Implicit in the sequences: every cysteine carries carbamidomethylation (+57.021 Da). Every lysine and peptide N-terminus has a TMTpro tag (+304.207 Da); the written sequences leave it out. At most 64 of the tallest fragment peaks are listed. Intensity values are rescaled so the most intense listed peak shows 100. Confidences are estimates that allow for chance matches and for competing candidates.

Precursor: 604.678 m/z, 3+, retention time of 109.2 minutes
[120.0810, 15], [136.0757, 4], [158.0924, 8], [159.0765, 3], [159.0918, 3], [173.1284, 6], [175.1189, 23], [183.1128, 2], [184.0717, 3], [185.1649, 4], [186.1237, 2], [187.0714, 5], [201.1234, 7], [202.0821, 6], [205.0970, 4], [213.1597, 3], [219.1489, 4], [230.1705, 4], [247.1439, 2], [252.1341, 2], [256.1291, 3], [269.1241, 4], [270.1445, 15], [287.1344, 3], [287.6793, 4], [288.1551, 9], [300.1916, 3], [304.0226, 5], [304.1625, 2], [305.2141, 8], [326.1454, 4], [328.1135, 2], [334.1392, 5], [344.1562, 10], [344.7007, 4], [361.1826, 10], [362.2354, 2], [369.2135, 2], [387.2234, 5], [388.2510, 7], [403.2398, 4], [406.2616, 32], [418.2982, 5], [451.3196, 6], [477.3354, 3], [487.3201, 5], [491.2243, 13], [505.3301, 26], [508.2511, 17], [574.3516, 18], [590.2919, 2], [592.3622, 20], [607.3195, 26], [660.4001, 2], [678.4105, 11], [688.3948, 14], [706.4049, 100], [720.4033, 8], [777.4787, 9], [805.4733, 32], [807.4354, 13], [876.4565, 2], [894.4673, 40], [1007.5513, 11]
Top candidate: TVSNVISSIVFGER (almost certain, 99%)
PTMs: only the fixed ones
Monoisotopic mass: 1811.0114 Da
Precursor neutral mass: 1811.012 Da
Order taken from the database: none
Ions assigned:
[120.0810, 15] <Imm-F>, [136.0757, 4] <n/a>, [158.0924, 8] <y(1)-NH3>, [159.0765, 3] <internal GE-CO>, [159.0918, 3] <n/a>, [173.1284, 6] <internal IS-CO>, [175.1189, 23] <y(1)>, [183.1128, 2] <internal IS-H2O>, [184.0717, 3] <internal SN-H2O>, [185.1649, 4] <internal VI-CO>, [186.1237, 2] <n/a>, [187.0714, 5] <internal GE>, [201.1234, 7] <internal IS>, [202.0821, 6] <internal SN>, [205.0970, 4] <internal FG>, [213.1597, 3] <internal VI>, [219.1489, 4] <internal VF-CO>, [230.1705, 4] <n/a>, [247.1439, 2] <internal VF>, [252.1341, 2] <n/a>, [256.1291, 3] <n/a>, [269.1241, 4] <n/a>, [270.1445, 15] <internal ISS-H2O>, [287.1344, 3] <y(2)-NH3>, [287.6793, 4] <n/a>, [288.1551, 9] <internal ISS>, [300.1916, 3] <internal VIS>, [304.0226, 5] <n/a>, [304.1625, 2] <y(2)>, [305.2141, 8] <whole tag>, [326.1454, 4] <n/a>, [328.1135, 2] <n/a>, [334.1392, 5] <internal FGE>, [344.1562, 10] <y(3)-NH3>, [344.7007, 4] <n/a>, [361.1826, 10] <y(3)>, [362.2354, 2] <n/a>, [369.2135, 2] <n/a>, [387.2234, 5] <internal VISS>, [388.2510, 7] <n/a>, [403.2398, 4] <n/a>, [406.2616, 32] <b(1)>, [418.2982, 5] <n/a>, [451.3196, 6] <n/a>, [477.3354, 3] <a(2)>, [487.3201, 5] <b(2)-H2O>, [491.2243, 13] <y(4)-NH3>, [505.3301, 26] <b(2)>, [508.2511, 17] <y(4)>, [574.3516, 18] <b(3)-H2O>, [590.2919, 2] <y(5)-NH3>, [592.3622, 20] <b(3)>, [607.3195, 26] <y(5)>, [660.4001, 2] <n/a>, [678.4105, 11] <a(4)>, [688.3948, 14] <b(4)-H2O>, [706.4049, 100] <b(4)>, [720.4033, 8] <y(6)>, [777.4787, 9] <a(5)>, [805.4733, 32] <b(5)>, [807.4354, 13] <y(7)>, [876.4565, 2] <y(8)-H2O>, [894.4673, 40] <y(8)>, [1007.5513, 11] <y(9)>

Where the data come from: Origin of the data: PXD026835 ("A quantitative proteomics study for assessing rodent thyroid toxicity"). This one is from Rattus norvegicus. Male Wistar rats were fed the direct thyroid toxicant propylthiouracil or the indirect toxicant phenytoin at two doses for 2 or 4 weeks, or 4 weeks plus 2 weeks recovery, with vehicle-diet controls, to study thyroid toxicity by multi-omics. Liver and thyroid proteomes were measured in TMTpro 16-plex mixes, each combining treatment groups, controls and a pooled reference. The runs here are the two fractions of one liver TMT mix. Conditions of this sample: strain: Wistar (RjHan:WI), male; material: liver; fraction: 2. Digestion enzyme: trypsin. These are HCD spectra acquired on Q Exactive HF.